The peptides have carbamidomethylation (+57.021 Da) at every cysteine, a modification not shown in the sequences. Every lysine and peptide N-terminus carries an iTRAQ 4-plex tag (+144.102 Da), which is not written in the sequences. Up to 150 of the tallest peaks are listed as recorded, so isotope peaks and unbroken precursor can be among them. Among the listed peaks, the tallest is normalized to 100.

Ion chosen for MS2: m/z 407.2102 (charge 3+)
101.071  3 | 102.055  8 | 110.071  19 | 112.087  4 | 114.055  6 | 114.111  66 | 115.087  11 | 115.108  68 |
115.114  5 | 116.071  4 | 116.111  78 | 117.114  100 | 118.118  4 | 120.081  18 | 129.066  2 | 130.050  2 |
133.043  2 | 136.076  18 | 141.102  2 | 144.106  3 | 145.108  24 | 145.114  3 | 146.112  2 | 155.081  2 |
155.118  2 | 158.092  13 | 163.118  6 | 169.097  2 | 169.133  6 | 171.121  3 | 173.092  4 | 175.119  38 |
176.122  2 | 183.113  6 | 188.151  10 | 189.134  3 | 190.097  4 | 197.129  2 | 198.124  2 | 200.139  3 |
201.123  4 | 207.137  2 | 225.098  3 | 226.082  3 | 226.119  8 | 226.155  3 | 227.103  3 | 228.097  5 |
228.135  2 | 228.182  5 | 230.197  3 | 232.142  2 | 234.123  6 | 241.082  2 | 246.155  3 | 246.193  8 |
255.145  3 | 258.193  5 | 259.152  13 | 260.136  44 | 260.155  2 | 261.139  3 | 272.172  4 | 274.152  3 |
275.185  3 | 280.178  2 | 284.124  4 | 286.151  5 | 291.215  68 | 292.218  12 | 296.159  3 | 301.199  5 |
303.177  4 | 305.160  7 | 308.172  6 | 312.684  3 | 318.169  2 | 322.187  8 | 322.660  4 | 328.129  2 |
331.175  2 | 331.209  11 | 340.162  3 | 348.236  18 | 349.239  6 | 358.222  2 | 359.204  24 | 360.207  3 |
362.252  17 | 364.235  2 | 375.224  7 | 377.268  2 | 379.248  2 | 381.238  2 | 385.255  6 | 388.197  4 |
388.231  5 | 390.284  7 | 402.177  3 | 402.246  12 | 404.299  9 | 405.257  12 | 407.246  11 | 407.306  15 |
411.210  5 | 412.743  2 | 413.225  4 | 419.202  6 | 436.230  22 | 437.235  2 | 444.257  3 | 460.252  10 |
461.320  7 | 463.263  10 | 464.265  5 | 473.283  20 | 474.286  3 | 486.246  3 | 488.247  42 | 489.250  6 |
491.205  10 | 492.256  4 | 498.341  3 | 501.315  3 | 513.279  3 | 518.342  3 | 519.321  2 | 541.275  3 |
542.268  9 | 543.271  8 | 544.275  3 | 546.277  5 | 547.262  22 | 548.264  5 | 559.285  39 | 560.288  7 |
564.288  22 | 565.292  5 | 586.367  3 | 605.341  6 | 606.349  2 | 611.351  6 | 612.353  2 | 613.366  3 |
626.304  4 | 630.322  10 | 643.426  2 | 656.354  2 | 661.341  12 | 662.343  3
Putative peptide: DVEAPQNFR, probability 99%
Modified residues: only the fixed ones
Chemical formula: C50[13C]3H82N15[15N]O17
Mass error: -2.2 ppm
Matched intensity: 54%
Bond coverage: 8 of 8
Observed mass: 1218.609 Da
Residues the ladder does not order: none
Marked peaks: 175.119 y1; 322.187 y2; 436.230 y3; 564.288 y4; 661.341 y5; 331.175 y5^2; 260.136 b1; 359.204 b2; 488.247 b3; 559.285 b4; 158.092 y1-NH3; 305.160 y2-NH3; 419.202 y3-NH3; 546.277 y4-H2O; 547.262 y4-NH3; 322.660 y5-NH3^2; 541.275 b4-H2O; 232.142 a1; 331.209 a2; 460.252 a3; 340.162 internal-PQN; 101.071 imm. Q; 102.055 imm. E; 112.087 imm. R-NH3; 120.081 imm. F; 145.108 cleaved tag; 114.111 tag reporter; 115.108 tag reporter; 115.114 tag reporter; 116.111 tag reporter; 117.114 tag reporter; 118.118 tag reporter M+1; 146.112 cleaved tag M+1; 176.122 y1 M+1; 261.139 b1 M+1; 360.207 b2 M+1; 437.235 y3 M+1; 489.250 b3 M+1; 548.264 y4-NH3 M+1; 560.288 b4 M+1; 565.292 y4 M+1; 662.343 y5 M+1

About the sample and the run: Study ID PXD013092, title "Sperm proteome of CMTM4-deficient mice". The sample is from Mus musculus. Conditions of this sample: material: sperm; itraq mix: Cmtm4 knockout and wild type. Digestion protease: trypsin. MS/MS acquired on Q Exactive.